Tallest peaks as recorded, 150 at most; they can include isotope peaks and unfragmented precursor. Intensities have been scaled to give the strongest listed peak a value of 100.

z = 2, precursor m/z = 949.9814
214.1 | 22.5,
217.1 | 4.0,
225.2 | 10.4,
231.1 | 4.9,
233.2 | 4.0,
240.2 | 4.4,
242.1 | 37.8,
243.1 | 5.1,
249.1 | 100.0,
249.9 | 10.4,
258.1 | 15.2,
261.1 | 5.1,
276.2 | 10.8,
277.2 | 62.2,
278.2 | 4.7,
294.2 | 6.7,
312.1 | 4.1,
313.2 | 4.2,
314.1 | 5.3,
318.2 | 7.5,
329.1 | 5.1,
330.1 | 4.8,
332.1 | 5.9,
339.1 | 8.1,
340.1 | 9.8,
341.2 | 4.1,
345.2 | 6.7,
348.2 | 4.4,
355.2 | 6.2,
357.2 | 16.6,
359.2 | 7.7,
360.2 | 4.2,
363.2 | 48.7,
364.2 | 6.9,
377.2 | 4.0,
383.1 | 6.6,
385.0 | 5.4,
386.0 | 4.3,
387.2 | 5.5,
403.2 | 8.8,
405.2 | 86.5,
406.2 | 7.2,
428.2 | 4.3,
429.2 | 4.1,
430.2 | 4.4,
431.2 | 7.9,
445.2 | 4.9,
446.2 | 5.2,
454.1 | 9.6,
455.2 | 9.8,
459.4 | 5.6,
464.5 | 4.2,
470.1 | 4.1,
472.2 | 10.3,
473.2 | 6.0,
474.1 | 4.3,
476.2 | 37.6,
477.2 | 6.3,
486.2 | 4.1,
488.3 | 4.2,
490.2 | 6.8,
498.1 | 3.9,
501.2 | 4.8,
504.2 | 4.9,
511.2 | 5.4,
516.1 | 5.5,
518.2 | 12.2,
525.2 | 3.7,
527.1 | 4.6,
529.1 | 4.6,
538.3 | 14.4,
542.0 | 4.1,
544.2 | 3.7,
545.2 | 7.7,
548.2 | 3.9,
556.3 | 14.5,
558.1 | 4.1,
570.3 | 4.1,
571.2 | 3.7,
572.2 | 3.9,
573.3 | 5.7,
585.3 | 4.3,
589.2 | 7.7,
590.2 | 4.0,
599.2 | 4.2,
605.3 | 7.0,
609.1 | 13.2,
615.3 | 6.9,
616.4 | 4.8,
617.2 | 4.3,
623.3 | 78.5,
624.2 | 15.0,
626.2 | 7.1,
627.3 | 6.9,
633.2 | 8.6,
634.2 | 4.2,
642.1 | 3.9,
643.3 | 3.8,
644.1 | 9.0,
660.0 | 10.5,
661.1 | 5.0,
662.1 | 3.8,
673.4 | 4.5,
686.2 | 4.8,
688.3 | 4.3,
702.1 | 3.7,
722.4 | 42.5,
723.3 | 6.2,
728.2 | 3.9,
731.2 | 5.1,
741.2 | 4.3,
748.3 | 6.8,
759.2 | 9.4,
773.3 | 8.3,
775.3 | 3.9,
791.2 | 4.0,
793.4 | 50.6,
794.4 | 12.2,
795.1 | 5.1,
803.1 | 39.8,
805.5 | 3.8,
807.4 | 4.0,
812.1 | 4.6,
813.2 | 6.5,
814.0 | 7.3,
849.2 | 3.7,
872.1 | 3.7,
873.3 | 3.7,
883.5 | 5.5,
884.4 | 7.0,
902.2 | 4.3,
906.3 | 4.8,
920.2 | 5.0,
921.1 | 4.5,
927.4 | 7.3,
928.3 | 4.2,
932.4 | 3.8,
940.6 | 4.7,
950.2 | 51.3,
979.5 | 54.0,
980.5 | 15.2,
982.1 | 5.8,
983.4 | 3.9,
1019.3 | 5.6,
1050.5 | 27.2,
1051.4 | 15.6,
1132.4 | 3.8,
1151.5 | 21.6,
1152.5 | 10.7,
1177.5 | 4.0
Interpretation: YLQLDDTAWAVFLSEK
Estimated confidence: near certain
Chemical formula: C89H131N19O27
Mass error: +1.1 ppm
Matched intensity: 50%
Bonds covered: 13 of 15
Protein's organism: Bacillus subtilis
Neutral mass: 1897.948 Da
Order not shown by the fragments: Y1-L2, E15-K16
Peaks accounted for: 249.1: a2 | 258.1: y2-18 | 276.2: y2 | 277.2: b2 | 363.2: y3 | 364.2: y3 isotope | 377.2: a3 | 387.2: b3-18 | 405.2: b3 | 406.2: b3 isotope | 476.2: y4 | 477.2: y4 isotope | 501.2: b4-17 | 518.2: b4 | 615.3: b5-18 | 623.3: y5 | 624.2: y5 isotope | 633.2: b5 | 634.2: b5 isotope | 722.4: y6 | 723.3: y6 isotope | 731.2: b6-17 | 748.3: b6 | 793.4: y7 | 794.4: y7 isotope | 979.5: y8 | 980.5: y8 isotope | 1050.5: y9 | 1051.4: y9 isotope | 1151.5: y10 | 1152.5: y10 isotope | 1177.5: b10

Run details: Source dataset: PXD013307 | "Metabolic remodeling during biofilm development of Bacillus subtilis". The sample is from Bacillus subtilis subsp. subtilis NCIB 3610 = ATCC 6051 = DSM 10. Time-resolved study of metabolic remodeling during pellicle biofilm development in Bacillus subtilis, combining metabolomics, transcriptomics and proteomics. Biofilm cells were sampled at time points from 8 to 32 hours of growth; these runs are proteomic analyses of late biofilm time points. Digestion: trypsin. Fragmented using HCD. The fragment scans are low resolution (about ±0.5 m/z).